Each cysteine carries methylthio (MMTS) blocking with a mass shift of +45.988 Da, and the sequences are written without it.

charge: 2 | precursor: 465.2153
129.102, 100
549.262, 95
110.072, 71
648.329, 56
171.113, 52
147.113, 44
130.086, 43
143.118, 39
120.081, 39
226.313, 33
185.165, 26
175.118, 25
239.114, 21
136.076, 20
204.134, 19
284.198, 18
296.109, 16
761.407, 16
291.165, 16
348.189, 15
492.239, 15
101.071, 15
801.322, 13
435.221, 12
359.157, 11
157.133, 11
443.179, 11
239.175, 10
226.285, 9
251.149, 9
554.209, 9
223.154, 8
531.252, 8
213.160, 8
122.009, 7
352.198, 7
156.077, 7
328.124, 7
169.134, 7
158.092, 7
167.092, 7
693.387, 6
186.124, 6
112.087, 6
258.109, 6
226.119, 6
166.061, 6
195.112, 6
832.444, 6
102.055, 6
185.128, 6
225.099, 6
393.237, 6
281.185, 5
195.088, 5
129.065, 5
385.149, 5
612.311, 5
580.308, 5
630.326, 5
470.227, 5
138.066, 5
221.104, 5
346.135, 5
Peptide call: KTEQFCK (firm)
PTMs: only the fixed ones
Precursor mass error: +1.5 ppm
Backbone bonds with an ion: 4 of 6
Taxon: Homo sapiens
Residues the ladder does not order: T2-Q4
Matched peaks:
129.102, 100 <y1-H2O>
549.262, 95 <none>
110.072, 71 <none>
648.329, 56 <none>
171.113, 52 <none>
147.113, 44 <y1>
130.086, 43 <y1-NH3>
143.118, 39 <none>
120.081, 39 <immonium F>
226.313, 33 <none>
185.165, 26 <none>
175.118, 25 <none>
239.114, 21 <none>
136.076, 20 <none>
204.134, 19 <none>
284.198, 18 <none>
296.109, 16 <y2>
761.407, 16 <none>
291.165, 16 <none>
348.189, 15 <none>
492.239, 15 <none>
101.071, 15 <immonium Q>
801.322, 13 <y6>
435.221, 12 <none>
359.157, 11 <none>
157.133, 11 <none>
443.179, 11 <y3>
239.175, 10 <none>
226.285, 9 <none>
251.149, 9 <none>
554.209, 9 <y4-NH3>
223.154, 8 <none>
531.252, 8 <none>
213.160, 8 <none>
122.009, 7 <none>
352.198, 7 <none>
156.077, 7 <none>
328.124, 7 <none>
169.134, 7 <none>
158.092, 7 <none>
167.092, 7 <none>
693.387, 6 <none>
186.124, 6 <none>
112.087, 6 <none>
258.109, 6 <none>
226.119, 6 <none>
166.061, 6 <none>
195.112, 6 <none>
832.444, 6 <none>
102.055, 6 <immonium E>
185.128, 6 <none>
225.099, 6 <none>
393.237, 6 <none>
281.185, 5 <none>
195.088, 5 <none>
129.065, 5 <none>
385.149, 5 <none>
612.311, 5 <none>
580.308, 5 <none>
630.326, 5 <none>
470.227, 5 <b4-NH3>
138.066, 5 <none>
221.104, 5 <none>
346.135, 5 <none>

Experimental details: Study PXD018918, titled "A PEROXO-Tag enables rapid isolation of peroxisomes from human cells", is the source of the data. Organism: Homo sapiens. Conditions of this sample: strain: HEK293T; material: whole-cell lysate; extract: none (whole-cell digest); pool: Control-PEROXO and HA-PEROXO cells combined, high pH fractionated. Protease: trypsin. Instrument: Q Exactive HF-X.